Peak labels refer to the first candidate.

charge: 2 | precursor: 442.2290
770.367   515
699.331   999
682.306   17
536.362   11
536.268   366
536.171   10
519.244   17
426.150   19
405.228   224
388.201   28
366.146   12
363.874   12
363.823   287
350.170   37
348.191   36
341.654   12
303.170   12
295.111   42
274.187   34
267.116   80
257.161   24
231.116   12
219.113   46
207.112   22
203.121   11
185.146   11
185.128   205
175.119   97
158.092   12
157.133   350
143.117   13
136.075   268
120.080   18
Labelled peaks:
136.08	Imm-Y
157.13	a2
158.09	y1-NH3
175.12	y1
185.13	b2
203.12	int MV-CO
231.12	int MV
257.16	y2-NH3
267.12	int YM-CO
274.19	y2
295.11	int YM
341.65	y5-NH3²⁺
348.19	b3
350.17	y5²⁺
366.15	int AYM
388.20	y3-NH3
405.23	y3
426.15	int YMM
519.24	y4-NH3
536.27	y4
682.31	y5-NH3
699.33	y5
770.37	y6
Candidate: LAYMMVR - 99%
Modified residues: none
Molecular formula: C39H66N10O9S2
Precursor mass error: -2.4 ppm
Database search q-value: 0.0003
Observed mass: 882.443 Da

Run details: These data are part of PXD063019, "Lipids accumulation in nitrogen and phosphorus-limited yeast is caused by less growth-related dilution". Species in the dataset: Yarrowia lipolytica and Rhodotorula toruloides. Conditions of this sample: strain: IFO0880; material: cells; method: label-free data-dependent acquisition, Orbitrap Fusion Lumos. Protease for the digest: trypsin. These are HCD spectra.